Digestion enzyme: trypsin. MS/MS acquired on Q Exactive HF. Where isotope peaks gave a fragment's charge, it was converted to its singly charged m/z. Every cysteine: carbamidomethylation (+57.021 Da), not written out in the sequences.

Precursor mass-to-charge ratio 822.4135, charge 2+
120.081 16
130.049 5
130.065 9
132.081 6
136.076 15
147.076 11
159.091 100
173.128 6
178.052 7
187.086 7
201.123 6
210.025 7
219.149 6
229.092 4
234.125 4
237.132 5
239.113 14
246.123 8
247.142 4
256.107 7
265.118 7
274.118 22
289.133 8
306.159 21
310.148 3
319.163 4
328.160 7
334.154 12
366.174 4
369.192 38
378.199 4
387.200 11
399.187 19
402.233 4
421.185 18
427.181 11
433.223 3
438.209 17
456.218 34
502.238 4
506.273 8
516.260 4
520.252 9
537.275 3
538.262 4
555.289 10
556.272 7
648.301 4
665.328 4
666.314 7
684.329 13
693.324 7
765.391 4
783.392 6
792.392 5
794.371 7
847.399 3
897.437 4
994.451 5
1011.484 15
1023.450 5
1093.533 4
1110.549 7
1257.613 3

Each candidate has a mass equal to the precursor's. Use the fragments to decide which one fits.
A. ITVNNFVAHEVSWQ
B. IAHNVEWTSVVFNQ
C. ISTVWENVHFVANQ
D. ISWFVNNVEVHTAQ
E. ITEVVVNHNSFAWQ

D - ISWFVNNVEVHTAQ. b and y ions matched to peaks: 2 for A, 1 for B, 2 for C, 12 for D and 1 for E.

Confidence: 99%
Peak labels:
120.081  immonium F
130.049  y1-17
147.076  y1
159.091  immonium W
173.128  a2
201.123  b2
219.149  int. FV-28
229.092  int. NN
237.132  int. VH
239.113  int. HT
246.123  int. SW-28
247.142  int. FV
256.107  int. SW-18
274.118  int. SW
306.159  int. WF-28
310.148  int. HTA
319.163  y3
328.160  int. VNN
334.154  int. WF
366.174  int. EVH
369.192  b3-18
387.200  b3
421.185  int. SWF
433.223  int. WFV
438.209  y4-18
456.218  y4
516.260  b4-18
520.252  int. SWFV
537.275  y5-18
538.262  y5-17
555.289  y5
666.314  y6-18
684.329  y6
765.391  y7-18
783.392  y7
897.437  y8
994.451  y9-17
1011.484  y9
1093.533  y10-17
1110.549  y10
1257.613  y11